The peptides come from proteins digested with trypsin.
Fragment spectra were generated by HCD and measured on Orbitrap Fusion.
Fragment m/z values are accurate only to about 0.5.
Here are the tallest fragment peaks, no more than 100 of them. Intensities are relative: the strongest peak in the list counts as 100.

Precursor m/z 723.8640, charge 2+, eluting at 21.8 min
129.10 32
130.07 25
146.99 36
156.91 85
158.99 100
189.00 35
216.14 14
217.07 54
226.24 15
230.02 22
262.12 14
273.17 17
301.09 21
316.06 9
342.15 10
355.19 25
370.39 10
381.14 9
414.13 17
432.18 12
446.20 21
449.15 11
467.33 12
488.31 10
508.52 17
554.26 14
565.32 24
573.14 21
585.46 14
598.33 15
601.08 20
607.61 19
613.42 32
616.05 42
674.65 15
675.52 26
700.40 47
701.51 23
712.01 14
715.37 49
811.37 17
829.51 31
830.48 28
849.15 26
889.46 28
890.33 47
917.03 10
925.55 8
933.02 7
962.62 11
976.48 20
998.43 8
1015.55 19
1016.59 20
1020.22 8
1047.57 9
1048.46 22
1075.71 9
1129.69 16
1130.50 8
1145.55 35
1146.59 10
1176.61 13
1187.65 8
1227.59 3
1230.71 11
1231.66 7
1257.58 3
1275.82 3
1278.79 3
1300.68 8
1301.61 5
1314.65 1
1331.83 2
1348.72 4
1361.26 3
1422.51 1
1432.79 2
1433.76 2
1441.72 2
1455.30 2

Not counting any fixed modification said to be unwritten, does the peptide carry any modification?
Modifications to report: none.

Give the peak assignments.
129.10	y1-H2O
146.99	y1
158.99	Imm-W
189.00	a2
217.07	b2
414.13	b4-H2O
432.18	b4
508.52	y8²⁺
565.32	y9²⁺
613.42	y5
616.05	y10²⁺
700.40	y6
701.51	y6+i
829.51	y7
1015.55	y8
1129.69	y9
1130.50	y9+i
1187.65	b10
1230.71	y10
1231.66	y10+i
1300.68	b11
1301.61	b11+i

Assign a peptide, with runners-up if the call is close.
SETNWESPKQIK
Reliability: 99%

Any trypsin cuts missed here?
1 (after K9).

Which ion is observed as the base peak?
mz=158.99; ion=Imm-W; description=the immonium ion of tryptophan